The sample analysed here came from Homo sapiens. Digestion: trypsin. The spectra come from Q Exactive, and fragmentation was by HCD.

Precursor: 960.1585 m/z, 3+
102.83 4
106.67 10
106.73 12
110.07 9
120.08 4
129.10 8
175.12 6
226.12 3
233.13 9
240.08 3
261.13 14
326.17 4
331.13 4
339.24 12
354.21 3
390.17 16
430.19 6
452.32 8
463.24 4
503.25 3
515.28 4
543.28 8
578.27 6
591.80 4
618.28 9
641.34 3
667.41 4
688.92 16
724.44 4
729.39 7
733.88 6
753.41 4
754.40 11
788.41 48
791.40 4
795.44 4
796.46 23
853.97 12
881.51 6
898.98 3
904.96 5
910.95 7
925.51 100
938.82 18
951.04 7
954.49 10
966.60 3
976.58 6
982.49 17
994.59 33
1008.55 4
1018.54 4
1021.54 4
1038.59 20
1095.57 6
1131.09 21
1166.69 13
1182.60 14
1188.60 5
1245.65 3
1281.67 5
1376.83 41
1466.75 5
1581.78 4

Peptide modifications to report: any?
Yes, oxidation on M1 and deamidation on N12.

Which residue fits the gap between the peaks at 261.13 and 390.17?
The gap equals 129.04 and corresponds to glutamate (E), which has a residue mass of 129.04.

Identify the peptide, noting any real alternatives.
M[+15.9949]LEIDPQKVNIN[+0.9840]GGAVSLGHPIGMSGAR [99%]

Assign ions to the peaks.
m/z 175.12: y1
m/z 578.27: y6
m/z 788.41: y8
m/z 463.24: y9^2
m/z 982.49: y10
m/z 1095.57: y11
m/z 1182.60: y12
m/z 591.80: y12^2
m/z 1281.67: y13
m/z 641.34: y13^2
m/z 1466.75: y16
m/z 733.88: y16^2
m/z 1581.78: y17
m/z 791.40: y17^2
m/z 904.96: y19^2
m/z 954.49: y20^2
m/z 1018.54: y21^2
m/z 1131.09: y23^2
m/z 1188.60: y24^2
m/z 261.13: b2
m/z 390.17: b3
m/z 503.25: b4
m/z 618.28: b5
m/z 326.17: b3-CH4SO
m/z 233.13: a2
m/z 938.82: p-CH4SO^3
m/z 354.21: int PQK
m/z 110.07: imm. H

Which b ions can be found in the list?
b2, b3, b4 and b5.

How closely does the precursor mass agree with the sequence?
Calculated m/z 960.1565 implies an error of +2.1 ppm.

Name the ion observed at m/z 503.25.
The ion observed at m/z 503.25 is b4. It represents the first 4 residues (MLEI), charge 1+.